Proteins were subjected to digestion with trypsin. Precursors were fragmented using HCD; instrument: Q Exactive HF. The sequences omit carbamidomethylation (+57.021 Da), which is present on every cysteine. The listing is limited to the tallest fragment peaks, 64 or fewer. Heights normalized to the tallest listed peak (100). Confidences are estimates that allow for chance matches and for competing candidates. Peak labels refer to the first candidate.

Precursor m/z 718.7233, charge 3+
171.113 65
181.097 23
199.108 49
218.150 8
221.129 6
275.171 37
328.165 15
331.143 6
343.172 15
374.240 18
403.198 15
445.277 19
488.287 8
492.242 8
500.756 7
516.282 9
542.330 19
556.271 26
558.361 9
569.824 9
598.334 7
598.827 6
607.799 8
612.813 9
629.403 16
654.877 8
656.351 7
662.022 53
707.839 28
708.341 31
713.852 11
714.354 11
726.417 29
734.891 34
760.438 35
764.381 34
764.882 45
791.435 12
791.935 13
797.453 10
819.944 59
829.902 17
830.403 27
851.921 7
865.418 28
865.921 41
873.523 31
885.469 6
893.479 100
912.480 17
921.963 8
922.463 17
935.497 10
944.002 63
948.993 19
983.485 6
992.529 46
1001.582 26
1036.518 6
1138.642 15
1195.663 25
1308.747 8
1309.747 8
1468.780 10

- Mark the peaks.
  218.15 y2 +AK, 275.17 y3 +G, 374.24 y4 +V, 445.28 y5 +A, 558.36 y6 +L, 629.40 y7 +A, 760.44 y8 +M, 873.52 y9 +I, 1001.58 y10 +Q, 1138.64 y11 +H, 569.82 y11²⁺, 1195.66 y12 +G, 598.33 y12²⁺, 1308.75 y13 +L, 654.88 y13²⁺, 1468.78 y14 +C, 734.89 y14²⁺, 791.44 y15²⁺ +I, 819.94 y16²⁺ +G, 893.48 y17²⁺ +F, 944.00 y18²⁺ +T, 992.53 y19²⁺ +P, 662.02 y19³⁺, 171.11 b2 +GI, 516.28 b5 +PTF, 935.50 y18-NH3²⁺, 488.29 a5, 181.10 int(PT-H2O), 199.11 int(PT), 331.14 int(GIC), 403.20 int(PTFG), 791.94 y15²⁺+i, 1309.75 y13+i

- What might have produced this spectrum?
  1. GIPTFGICLGHQIMALAVGAK, probability 0.99